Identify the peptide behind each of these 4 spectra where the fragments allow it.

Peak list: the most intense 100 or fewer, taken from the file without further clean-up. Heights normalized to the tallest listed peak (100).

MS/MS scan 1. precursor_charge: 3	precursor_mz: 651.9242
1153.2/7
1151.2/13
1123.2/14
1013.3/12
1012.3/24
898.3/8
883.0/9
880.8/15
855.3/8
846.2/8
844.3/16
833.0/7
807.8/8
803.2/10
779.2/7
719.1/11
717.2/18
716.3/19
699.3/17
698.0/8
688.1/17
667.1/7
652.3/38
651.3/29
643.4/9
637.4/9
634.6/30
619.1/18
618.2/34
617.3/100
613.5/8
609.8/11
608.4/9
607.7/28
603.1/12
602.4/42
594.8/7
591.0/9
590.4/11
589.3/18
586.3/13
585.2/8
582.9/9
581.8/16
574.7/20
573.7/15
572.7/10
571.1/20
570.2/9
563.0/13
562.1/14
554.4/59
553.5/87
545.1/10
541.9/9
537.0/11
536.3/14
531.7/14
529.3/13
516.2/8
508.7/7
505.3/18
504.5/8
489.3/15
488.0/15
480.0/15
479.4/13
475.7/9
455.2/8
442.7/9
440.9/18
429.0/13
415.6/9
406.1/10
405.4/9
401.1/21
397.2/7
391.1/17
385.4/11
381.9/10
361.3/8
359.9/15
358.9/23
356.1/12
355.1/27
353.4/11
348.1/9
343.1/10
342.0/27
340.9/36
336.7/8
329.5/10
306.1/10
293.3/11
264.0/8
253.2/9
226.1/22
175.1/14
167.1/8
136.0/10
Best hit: REDSEVQNES(ph)DGHTDR, probability 98%
Assigned peaks: [(175.1, "y1"), (358.9, "b6++"), (391.1, "y3"), (401.1, "b3"), (480.0, "b8++"), (585.2, "y5"), (617.3, "b5"), (618.2, "b5 isotope"), (716.3, "b6"), (833.0, "b14++"), (844.3, "b7"), (898.3, "y8-H3PO4")]

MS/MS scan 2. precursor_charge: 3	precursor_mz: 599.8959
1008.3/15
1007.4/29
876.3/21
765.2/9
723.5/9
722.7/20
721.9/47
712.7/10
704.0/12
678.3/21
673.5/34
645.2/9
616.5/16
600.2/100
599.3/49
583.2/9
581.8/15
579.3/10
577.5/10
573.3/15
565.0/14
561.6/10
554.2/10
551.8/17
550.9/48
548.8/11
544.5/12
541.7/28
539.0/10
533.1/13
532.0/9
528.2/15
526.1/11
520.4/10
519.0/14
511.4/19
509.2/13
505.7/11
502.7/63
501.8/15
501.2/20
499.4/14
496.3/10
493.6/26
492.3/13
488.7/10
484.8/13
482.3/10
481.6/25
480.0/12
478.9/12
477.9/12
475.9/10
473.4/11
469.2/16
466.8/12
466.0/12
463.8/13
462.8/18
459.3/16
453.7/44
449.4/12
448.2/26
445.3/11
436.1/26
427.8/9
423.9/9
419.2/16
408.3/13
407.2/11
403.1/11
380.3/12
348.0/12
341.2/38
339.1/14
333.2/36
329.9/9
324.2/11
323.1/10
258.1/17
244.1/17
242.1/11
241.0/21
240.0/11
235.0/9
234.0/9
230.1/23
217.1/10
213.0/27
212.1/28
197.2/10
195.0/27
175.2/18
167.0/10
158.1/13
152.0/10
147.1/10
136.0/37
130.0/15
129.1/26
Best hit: QEPGGSHMS(ph)ETEDTGR, probability 80%; alternatively QEPGGS(ph)HMSETEDTGR, probability 15%
Too few site-determining ions to place the modification firmly.
Assigned peaks (first sequence): [(175.2, "y1"), (230.1, "a2"), (258.1, "b2"), (333.2, "y3"), (448.2, "y4"), (469.2, "b5"), (496.3, "b9++"), (678.3, "y6"), (721.9, "y14-H3PO4++ or y13++")]

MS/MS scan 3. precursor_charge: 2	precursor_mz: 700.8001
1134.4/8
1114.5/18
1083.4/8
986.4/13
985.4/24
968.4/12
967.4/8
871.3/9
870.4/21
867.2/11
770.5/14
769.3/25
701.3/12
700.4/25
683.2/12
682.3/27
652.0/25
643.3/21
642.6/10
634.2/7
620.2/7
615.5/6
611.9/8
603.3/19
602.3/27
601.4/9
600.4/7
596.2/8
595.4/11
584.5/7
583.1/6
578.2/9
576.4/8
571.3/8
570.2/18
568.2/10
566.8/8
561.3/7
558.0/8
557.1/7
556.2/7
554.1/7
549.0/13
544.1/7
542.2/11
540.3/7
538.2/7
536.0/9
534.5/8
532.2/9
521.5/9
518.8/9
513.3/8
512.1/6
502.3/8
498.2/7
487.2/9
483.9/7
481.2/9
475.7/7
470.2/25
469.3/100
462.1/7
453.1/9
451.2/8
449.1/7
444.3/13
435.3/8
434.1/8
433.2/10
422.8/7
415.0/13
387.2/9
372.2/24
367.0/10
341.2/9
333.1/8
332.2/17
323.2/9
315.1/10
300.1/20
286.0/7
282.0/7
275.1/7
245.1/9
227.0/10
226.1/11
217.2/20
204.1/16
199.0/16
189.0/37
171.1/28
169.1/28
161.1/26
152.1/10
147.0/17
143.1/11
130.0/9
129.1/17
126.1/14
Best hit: TSEDTSSGS(ph)PPKK, probability 80%; alternatively TSEDTSS(ph)GSPPKK, probability 10%; alternatively TSEDTS(ph)SGSPPKK, probability 5%
Too few site-determining ions to place the modification firmly.
Assigned peaks (first sequence): [(129.1, "y1-H2O"), (147.0, "y1"), (161.1, "a2"), (171.1, "b2-H2O"), (189.0, "b2"), (275.1, "y2"), (300.1, "b3-H2O"), (372.2, "y3"), (415.0, "b4-H2O"), (433.2, "b4"), (451.2, "y4-H2O"), (469.3, "y4"), (470.2, "y4 isotope"), (538.2, "y5-H3PO4"), (542.2, "y10++"), (595.4, "y6-H3PO4"), (652.0, "precursor-H3PO4++"), (682.3, "y7-H3PO4"), (683.2, "y7-H3PO4 isotope"), (769.3, "y8-H3PO4"), (770.5, "y8-H3PO4 isotope"), (867.2, "y8"), (870.4, "y9-H3PO4"), (871.3, "y9-H3PO4 isotope"), (968.4, "y9"), (985.4, "y10-H3PO4"), (986.4, "y10-H3PO4 isotope"), (1083.4, "y10"), (1114.5, "y11-H3PO4")]

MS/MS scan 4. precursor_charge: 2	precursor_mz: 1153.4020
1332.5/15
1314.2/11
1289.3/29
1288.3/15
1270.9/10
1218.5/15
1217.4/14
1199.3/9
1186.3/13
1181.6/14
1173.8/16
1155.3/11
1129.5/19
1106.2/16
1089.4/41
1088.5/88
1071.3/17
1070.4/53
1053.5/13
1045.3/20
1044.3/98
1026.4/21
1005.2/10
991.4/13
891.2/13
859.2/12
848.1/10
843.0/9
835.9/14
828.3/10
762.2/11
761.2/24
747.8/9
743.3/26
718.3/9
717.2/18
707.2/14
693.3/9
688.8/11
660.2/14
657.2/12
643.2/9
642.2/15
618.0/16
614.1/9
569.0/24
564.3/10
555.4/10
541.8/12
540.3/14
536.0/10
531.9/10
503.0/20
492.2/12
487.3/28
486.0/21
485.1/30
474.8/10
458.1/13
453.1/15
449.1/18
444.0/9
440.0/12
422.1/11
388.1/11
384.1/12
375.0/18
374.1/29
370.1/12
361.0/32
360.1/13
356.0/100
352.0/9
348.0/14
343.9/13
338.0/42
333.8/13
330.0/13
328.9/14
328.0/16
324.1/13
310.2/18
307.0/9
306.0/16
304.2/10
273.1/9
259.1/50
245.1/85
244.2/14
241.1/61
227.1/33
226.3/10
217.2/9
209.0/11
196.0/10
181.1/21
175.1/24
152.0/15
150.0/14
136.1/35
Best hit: EDEEEDEDEPTETETS(ph)GER, probability 55%; alternatively EDEEEDEDEPTETET(ph)SGER, probability 25%; alternatively EDEEEDEDEPTET(ph)ETSGER, probability 15%
Too few site-determining ions to place the modification firmly.
Assigned peaks (first sequence): [(175.1, "y1"), (227.1, "b2-H2O"), (245.1, "b2"), (304.2, "y2"), (356.0, "b3-H2O"), (361.0, "y3"), (374.1, "b3"), (485.1, "b4-H2O"), (503.0, "b4"), (614.1, "b5-H2O"), (660.2, "y6-H3PO4"), (859.2, "y7"), (991.4, "y9-H3PO4 or b8"), (1088.5, "y10-H3PO4"), (1089.4, "y9"), (1199.3, "b10-H2O"), (1217.4, "b10"), (1332.5, "y12-H3PO4")]

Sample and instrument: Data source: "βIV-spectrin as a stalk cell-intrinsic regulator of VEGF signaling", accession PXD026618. The biological source of the sample is Mus musculus. Instrument of acquisition: Orbitrap Fusion Lumos. Fragment masses are of low resolution, good to about 0.5 m/z.